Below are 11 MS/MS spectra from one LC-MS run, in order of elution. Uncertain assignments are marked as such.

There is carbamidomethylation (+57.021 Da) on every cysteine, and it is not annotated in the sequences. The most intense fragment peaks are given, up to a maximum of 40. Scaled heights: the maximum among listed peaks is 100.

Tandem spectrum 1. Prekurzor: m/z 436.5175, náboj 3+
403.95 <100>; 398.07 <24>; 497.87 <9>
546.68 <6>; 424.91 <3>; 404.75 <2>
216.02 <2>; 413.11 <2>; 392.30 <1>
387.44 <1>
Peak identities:
- y9^2, 546.68
- y9-H3PO4^2, 497.87
- parent-H3PO4^3, 403.95
Assignment: SQTS(ph)PKGSLS(ph)R
Confidence in the match: very low, 25%
Close rivals: SQTS(ph)PKGS(ph)LSR (very low, 20%); SQT(ph)S(ph)PKGSLSR (very low, 5%); SQT(ph)SPKGSLS(ph)R (very low, 5%)

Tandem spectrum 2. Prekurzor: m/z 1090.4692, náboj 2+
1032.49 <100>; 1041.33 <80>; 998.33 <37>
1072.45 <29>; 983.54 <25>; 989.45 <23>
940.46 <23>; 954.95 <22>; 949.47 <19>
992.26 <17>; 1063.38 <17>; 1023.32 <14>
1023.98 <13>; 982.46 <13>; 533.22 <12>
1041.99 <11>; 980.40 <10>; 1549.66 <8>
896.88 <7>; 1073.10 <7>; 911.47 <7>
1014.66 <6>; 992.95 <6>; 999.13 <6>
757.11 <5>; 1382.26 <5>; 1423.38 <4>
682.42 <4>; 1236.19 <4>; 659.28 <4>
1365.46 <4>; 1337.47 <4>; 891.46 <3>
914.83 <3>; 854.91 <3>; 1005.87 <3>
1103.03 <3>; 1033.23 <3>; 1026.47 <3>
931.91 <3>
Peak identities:
- y5, 533.22
- y7 +GS(ph), 757.11
- y9 +PK, 982.46
- y12 +TSS(ph), 1337.47
- y16^2, 854.91
- y18^2 +SL, 954.95
- y7-H3PO4, 659.28
- y19-H3PO4^2, 949.47
- y19-H2O^2, 989.45
- b16-H3PO4, 1549.66
- y19^2 or y20-H3PO4^2, 998.33
- parent-H3PO4^2, 1041.33
Assignment: SPSSLSANVTSS(ph)PKGS(ph)PSSSR
Confidence in the match: medium, 75%
Close rivals: SPSSLSANVTS(ph)SPKGS(ph)PSSSR (very low, 10%); SPSSLSANVT(ph)SSPKGS(ph)PSSSR (very low, 5%)
From protein: Ubiquitin carboxyl-terminal hydrolase 32 (Usp32, F8VPZ3); Position in protein: 1361-1381

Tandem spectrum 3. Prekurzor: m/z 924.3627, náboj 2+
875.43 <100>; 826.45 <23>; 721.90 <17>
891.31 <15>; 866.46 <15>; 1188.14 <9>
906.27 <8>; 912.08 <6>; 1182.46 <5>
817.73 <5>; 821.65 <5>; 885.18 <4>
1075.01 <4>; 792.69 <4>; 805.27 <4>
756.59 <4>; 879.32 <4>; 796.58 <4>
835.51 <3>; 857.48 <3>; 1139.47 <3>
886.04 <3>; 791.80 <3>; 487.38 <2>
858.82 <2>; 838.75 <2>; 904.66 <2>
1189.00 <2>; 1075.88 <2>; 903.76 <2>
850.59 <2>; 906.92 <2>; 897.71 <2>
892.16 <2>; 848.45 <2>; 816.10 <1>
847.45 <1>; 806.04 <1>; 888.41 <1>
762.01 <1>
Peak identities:
- y4, 487.38
- y10, 1182.46
- y12^2 +PY, 721.90
- y13^2 +S(ph), 805.27
- y13-H3PO4^2, 756.59
- y14-H3PO4^2, 791.80
- parent-H3PO4^2, 875.43
Assignment: S(ph)AS(ph)PYPTHCLSSPQR
Confidence in the match: fairly high, 85%
From protein: Zinc finger CCCH domain-containing protein 13 (Zc3h13, E9Q784); Position in protein: 369-383

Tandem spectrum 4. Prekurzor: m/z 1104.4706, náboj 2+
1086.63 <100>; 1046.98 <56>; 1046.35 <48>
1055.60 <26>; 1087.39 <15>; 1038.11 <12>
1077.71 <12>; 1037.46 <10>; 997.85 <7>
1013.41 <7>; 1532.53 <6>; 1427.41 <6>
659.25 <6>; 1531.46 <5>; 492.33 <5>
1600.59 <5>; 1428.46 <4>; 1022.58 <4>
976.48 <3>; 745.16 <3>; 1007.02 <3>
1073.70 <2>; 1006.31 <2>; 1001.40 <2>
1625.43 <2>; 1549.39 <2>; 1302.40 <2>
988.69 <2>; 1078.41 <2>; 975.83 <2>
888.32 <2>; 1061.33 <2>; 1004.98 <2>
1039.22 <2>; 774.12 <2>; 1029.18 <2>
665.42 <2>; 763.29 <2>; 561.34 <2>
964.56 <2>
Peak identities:
- y4, 492.33
- y5 +S(ph), 659.25
- y7 +ND, 888.32
- y8 +L, 1001.40
- y12, 1427.41
- y17^2, 975.83
- y5-H3PO4, 561.34
- b7-H2O, 763.29
- b10-H2O, 1061.33
- b12-H2O, 1302.40
- b14-H2O, 1531.46
- b14-NH3, 1532.53
- parent-H3PO4^2, 1055.60
- y12 isotope, 1428.46
Assignment: EKTGS(ph)PTPSNQLNDS(ph)PTFK
Confidence in the match: medium, 70%
Close rivals: EKT(ph)GSPTPSNQLNDS(ph)PTFK (very low, 15%); EKTGSPT(ph)PSNQLNDS(ph)PTFK (very low, 10%)
From protein: Histone-lysine N-methyltransferase SETD2 (Setd2, E9Q5F9); Position in protein: 610-628

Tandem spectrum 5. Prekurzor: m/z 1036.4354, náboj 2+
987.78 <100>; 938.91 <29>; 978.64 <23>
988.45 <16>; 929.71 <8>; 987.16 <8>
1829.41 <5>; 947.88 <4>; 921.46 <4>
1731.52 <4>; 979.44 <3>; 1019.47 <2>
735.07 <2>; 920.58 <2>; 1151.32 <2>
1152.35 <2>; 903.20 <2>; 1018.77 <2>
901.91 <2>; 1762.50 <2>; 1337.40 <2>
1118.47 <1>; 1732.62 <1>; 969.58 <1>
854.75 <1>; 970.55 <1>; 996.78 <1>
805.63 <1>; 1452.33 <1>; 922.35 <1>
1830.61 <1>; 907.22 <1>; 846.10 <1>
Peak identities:
- b6, 735.07
- b8 +SV, 921.46
- b10-H3PO4, 1118.47
- parent-H3PO4^2, 987.78
- b8 isotope, 922.35
Assignment: TFDQKDSVS(ph)QSS(ph)DQVLK
Confidence in the match: very low, 35%
Close rivals: TFDQKDSVS(ph)QS(ph)SDQVLK (very low, 25%); TFDQKDSVSQS(ph)S(ph)DQVLK (very low, 25%)
From protein: Telomere repeats-binding bouquet formation protein 1 (Terb1, Q8C0V1); Position in protein: 531-547

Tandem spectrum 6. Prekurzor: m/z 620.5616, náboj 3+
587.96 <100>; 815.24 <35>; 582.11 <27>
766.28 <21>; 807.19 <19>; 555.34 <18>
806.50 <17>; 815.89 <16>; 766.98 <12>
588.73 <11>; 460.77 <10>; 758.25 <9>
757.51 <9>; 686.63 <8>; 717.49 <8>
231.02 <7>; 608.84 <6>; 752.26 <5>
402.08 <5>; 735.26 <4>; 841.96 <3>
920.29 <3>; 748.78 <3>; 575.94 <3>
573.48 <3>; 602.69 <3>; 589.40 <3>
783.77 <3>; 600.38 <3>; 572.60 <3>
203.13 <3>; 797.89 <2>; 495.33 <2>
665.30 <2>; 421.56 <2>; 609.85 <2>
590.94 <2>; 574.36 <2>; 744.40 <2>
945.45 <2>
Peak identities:
- y5, 665.30
- y6 +S, 752.26
- y8 +PA, 920.29
- y8^2, 460.77
- y10^2 +GS(ph), 572.60
- y14^2, 815.24
- b2 +TE, 231.02
- b14^2, 783.77
- y9-H3PO4^2, 495.33
- y13-H3PO4^2, 686.63
- y14-H3PO4^2, 766.28
- a2, 203.13
- parent-H3PO4^3, 587.96
Assignment: TECGS(ph)TGS(ph)PASSFHFK
Confidence in the match: fairly high, 90%
Close rivals: TECGST(ph)GS(ph)PASSFHFK (very low, 5%)
From protein: Eukaryotic elongation factor 2 kinase (Eef2k, O08796); Position in protein: 66-81

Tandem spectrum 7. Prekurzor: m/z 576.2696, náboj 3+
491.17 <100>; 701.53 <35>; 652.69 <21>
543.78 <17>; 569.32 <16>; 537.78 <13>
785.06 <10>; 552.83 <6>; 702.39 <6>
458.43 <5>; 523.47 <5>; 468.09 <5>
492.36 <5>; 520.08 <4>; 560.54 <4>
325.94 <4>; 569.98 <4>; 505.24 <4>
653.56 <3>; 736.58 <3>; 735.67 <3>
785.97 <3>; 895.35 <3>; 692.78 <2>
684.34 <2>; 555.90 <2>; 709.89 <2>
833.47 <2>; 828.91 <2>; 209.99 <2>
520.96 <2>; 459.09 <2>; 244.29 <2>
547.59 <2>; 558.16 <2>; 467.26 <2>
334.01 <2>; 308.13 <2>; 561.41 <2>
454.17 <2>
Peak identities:
- y10^2, 569.32
- y12^2 +PS(ph), 701.53
- y12^3, 468.09
- y13^2 +S(ph), 785.06
- b3 +ASS(ph), 325.94
- b10^2, 555.90
- y13-H3PO4^3, 491.17
- y11^2 or y12-H3PO4^2, 652.69
- parent-H3PO4^3, 543.78
Assignment: ASS(ph)PS(ph)PPGRLYPLPK
Confidence in the match: fairly high, 95%
From protein: EZH inhibitory protein (Ezhip, B1B0V2); Position in protein: 489-503

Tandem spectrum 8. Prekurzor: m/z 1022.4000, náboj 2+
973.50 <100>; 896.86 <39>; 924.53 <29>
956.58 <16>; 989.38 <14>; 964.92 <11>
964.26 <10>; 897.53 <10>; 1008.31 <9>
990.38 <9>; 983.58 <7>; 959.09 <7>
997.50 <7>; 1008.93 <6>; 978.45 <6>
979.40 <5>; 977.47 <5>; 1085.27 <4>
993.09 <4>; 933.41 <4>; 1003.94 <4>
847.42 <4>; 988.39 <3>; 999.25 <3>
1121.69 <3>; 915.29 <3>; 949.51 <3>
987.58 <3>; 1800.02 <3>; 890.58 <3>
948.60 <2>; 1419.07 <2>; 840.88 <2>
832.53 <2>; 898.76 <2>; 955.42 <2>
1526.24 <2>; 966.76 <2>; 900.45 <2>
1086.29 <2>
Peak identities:
- y15^2, 840.88
- b9, 1085.27
- b9-H3PO4, 987.58
- b17-H3PO4^2, 900.45
- parent-H3PO4^2, 973.50
- b9 isotope, 1086.29
Assignment: SFEILRGS(ph)DGEDS(ph)ASGEK
Confidence in the match: very low, 30%
Close rivals: S(ph)FEILRGSDGEDS(ph)ASGEK (very low, 20%); SFEILRGS(ph)DGEDSAS(ph)GEK (very low, 20%); S(ph)FEILRGSDGEDSAS(ph)GEK (very low, 15%)
From protein: Separin (Espl1, P60330); Position in protein: 1497-1514

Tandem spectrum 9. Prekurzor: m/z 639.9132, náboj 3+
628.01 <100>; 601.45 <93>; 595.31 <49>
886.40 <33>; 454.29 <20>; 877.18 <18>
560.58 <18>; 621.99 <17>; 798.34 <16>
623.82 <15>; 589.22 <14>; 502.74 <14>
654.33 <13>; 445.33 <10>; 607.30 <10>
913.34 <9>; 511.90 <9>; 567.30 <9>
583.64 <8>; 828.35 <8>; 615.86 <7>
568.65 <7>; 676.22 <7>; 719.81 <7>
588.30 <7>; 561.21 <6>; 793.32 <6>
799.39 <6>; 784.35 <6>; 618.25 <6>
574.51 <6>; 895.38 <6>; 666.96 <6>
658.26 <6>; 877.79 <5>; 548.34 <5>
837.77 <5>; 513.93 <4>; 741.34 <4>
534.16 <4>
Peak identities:
- y4, 567.30
- y5 +S, 654.33
- y6 +S, 741.34
- y7 +G, 798.34
- y8 +D, 913.34
- y9^2 +L, 513.93
- b9^2, 560.58
- b10^2 +G, 589.22
- b12^2 +SS, 676.22
- b13^2 +S, 719.81
- b14^2 +F, 793.32
- b15^2 +W, 886.40
- y10-H3PO4^2, 548.34
- b8-H3PO4^2, 454.29
- b9-H3PO4^2, 511.90
- b11-H3PO4^2, 583.64
- b11-H2O^2, 623.82
- parent-H3PO4^3, 607.30
- y7 isotope, 799.39
Assignment: RGCS(ph)PSS(ph)LDGSSSFWK
Confidence in the match: low, 60%
Close rivals: RGCS(ph)PS(ph)SLDGSSSFWK (very low, 25%); RGCSPS(ph)S(ph)LDGSSSFWK (very low, 10%)
From protein: Protein TASOR 2 (Tasor2, Q5DTT3); Position in protein: 2009-2024

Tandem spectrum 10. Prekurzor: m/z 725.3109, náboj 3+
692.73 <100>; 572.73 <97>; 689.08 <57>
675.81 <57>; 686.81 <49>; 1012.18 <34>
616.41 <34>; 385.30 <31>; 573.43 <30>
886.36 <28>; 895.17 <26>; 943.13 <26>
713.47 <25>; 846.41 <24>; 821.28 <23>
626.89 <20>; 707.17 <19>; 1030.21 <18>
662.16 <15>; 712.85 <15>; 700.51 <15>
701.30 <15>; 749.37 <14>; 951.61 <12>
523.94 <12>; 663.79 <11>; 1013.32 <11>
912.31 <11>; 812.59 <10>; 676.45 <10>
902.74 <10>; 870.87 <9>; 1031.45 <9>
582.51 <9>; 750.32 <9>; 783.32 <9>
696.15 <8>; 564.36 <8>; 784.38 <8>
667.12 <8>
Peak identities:
- y3 +LPR, 385.30
- y10^2, 572.73
- y11^2 +S, 616.41
- y12^2 +C, 696.15
- b7, 783.32
- b8 +C, 943.13
- b9 +S, 1030.21
- b16^2, 895.17
- b13-H3PO4^2, 675.81
- b16-H3PO4^2, 846.41
- b16-H2O^2, 886.36
- b17-H3PO4^2, 902.74
- y10-H3PO4^2 or y9^2, 523.94
- b18-H3PO4^2 or b17^2, 951.61
- parent-H3PO4^3, 692.73
Assignment: RSSDS(ph)GLCSPPGS(ph)PLMLPR
Confidence in the match: very low, 30%
Close rivals: RSS(ph)DSGLCSPPGS(ph)PLMLPR (very low, 30%); RS(ph)SDSGLCSPPGS(ph)PLMLPR (very low, 25%)
From protein: Mitogen-activated protein kinase kinase kinase 21 (Map3k21, Q8VDG6); Position in protein: 519-537

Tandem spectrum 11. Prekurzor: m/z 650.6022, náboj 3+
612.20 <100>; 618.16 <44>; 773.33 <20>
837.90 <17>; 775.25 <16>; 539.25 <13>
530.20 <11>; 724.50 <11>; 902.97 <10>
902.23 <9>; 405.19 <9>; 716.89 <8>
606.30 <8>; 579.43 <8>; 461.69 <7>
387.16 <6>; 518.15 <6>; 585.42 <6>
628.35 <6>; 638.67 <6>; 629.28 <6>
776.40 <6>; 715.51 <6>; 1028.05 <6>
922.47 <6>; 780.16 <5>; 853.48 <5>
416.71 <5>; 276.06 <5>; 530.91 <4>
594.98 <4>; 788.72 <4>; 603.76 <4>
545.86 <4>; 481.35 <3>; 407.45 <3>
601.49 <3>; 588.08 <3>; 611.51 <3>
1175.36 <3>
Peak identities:
- y2 +EK, 276.06
- y3 +E, 405.19
- y6 +EQL, 775.25
- y7 +F, 922.47
- y7^2, 461.69
- b8, 1028.05
- b9 +F, 1175.36
- b9^2, 588.08
- b11^2 +EQ, 716.89
- b12^2 +L, 773.33
- b13^2 +E, 837.90
- b14^2 +E, 902.23
- y3-H2O, 387.16
- y5-H2O, 628.35
- b9-H3PO4^2, 539.25
- b10-H3PO4^2, 603.76
- b12-H3PO4^2, 724.50
- b13-H3PO4^2, 788.72
- b14-H3PO4^2, 853.48
- parent-H3PO4^3, 618.16
- y6 isotope, 776.40
Assignment: SRYS(ph)SSS(ph)LFEQLEEK
Confidence in the match: very low, 10%
Close rivals: S(ph)RYSSSS(ph)LFEQLEEK (very low, 10%); S(ph)RYSSS(ph)SLFEQLEEK (very low, 10%); SRYS(ph)SS(ph)SLFEQLEEK (very low, 10%)

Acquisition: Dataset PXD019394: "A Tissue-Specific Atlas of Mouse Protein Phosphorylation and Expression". In terms of species, the sample is from Mus musculus. Tissue protein extracts separated by SDS-PAGE (65 µg), gel slices digested in-gel with trypsin; phosphopeptides enriched by SCX fractionation and IMAC; LC-MS/MS on LTQ-Velos-Orbitrap. Conditions of this sample: run type: fraction series; material: testis; extract: phosphopeptides, SCX-IMAC enrichment; fraction: 5. The protein sample was treated with trypsin for digestion. Precursor fragmentation: CID. The fragment scans are low resolution (about ±0.5 m/z).